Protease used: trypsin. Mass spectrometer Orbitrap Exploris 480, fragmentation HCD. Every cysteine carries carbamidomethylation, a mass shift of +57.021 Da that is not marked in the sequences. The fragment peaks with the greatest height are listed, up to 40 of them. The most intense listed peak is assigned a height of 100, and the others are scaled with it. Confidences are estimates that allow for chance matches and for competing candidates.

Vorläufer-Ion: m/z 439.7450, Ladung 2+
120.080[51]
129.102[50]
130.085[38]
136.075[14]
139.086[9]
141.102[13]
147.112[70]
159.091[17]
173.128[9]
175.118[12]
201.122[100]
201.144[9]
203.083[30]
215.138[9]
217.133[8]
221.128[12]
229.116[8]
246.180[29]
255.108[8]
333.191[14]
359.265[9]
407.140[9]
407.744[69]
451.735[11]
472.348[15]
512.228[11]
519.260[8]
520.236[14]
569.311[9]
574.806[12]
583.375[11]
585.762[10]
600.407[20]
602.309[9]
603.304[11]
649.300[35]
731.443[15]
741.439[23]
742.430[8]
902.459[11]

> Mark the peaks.
y1-18	129.102
y1-17	130.085
y1	147.112
y2	246.180
y3	359.265
b3	407.140
precursor-64^2	407.744
y4	472.348
b5-64	569.311
y5-17	583.375
y5	600.407
y6	731.443

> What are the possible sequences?
1. M(ox)MQLIVK: 0.98

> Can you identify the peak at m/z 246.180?
The ion y2 gives the peak at m/z 246.180; it corresponds to the last 2 residues (VK), charge 1+.

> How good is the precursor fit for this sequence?
The theoretical value, m/z 439.7455, yields a relative error of -1.2 ppm.